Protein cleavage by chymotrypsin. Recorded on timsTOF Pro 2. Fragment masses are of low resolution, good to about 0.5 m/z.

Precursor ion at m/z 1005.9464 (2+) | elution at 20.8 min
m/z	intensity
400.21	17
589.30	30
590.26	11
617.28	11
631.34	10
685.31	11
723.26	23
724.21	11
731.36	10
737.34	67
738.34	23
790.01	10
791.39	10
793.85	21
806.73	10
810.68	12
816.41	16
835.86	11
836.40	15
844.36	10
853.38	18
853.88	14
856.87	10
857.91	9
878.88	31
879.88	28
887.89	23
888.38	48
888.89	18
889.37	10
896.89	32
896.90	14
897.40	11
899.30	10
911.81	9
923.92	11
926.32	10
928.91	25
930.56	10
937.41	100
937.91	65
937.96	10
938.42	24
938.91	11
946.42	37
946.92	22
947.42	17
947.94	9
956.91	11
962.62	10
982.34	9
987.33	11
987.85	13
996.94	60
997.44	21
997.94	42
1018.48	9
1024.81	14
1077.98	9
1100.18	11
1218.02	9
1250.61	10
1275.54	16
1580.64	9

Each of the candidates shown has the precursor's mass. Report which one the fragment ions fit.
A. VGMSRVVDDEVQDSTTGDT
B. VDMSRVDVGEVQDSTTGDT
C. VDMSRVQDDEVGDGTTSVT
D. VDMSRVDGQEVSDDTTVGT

Choice C (VDMSRVQDDEVGDGTTSVT). The b and y ion matches total 4 for A, 6 for B, 11 for C and 5 for D.

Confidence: very high, 99%
Peaks accounted for: 589.30 (b5), 590.26 (b5 M+1), 737.34 (y8), 738.34 (y8 M+1), 790.01 (y15++), 816.41 (b7), 836.40 (y9), 896.89 (b17++), 946.42 (b18++), 996.94 (prec-H2O++)